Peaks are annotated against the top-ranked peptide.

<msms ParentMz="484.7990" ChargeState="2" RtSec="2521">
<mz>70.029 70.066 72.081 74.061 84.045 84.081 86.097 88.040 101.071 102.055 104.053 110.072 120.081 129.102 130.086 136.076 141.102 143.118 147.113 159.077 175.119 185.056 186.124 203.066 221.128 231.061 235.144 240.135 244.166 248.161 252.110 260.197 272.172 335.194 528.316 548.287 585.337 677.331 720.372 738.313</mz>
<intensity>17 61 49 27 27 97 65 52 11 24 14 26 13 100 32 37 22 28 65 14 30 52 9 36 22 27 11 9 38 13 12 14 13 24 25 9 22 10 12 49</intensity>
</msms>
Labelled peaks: y1+ +K = 147.113, y2+ +L = 260.197, y6+ = 528.316, b1+ +(cam)-K = 186.124, y1-H2O+ = 129.102, y1-NH3+ = 130.086, P immonium = 70.066, V immonium = 72.081, K-NH3 immonium = 84.081, L/I immonium = 86.097
Match: (cam)-KGVVPGGGLK, probability 20%; alternatively K(cam)GVVPGGGLK, probability 10%
The site of the modification is ambiguous.

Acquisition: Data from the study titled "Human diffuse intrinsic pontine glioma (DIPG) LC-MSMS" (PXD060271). The sample material stems from Homo sapiens. Proteins were proteolysed with trypsin. Spectra from Q Exactive HF, fragmentation method HCD.